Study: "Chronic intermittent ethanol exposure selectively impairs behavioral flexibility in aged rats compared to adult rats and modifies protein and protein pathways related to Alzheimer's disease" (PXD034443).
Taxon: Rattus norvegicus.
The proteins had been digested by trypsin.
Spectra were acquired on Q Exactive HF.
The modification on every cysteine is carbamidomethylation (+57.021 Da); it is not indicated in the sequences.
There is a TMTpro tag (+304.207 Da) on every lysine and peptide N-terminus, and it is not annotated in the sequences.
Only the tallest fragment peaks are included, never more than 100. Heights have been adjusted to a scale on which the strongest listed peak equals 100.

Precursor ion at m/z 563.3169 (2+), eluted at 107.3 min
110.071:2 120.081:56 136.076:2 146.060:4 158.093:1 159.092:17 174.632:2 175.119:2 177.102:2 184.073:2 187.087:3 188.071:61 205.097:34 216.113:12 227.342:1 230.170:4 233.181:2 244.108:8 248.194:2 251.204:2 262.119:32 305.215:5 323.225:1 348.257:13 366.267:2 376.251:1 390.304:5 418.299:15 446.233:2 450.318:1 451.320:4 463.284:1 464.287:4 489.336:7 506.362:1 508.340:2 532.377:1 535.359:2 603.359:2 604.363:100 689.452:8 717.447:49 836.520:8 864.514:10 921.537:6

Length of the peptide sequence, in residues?
7 residues.

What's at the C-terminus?
Tryptophan, W.

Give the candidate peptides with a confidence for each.
LADLFGW (confidence 99%)

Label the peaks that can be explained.
b3+ = 604.363, immonium F = 120.081, b4+ = 717.447, y1+ = 205.097, y2+ = 262.119, immonium W = 159.092, b1+ = 418.299, b5+ = 864.514, a4+ = 689.452, y2-H2O+ = 244.108, a5+ = 836.520, b2+ = 489.336, b6+ = 921.537, a1+ = 390.304, whole tag = 305.215, y1-H2O+ = 187.087

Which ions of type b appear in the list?
b1, b2, b3, b4, b5 and b6.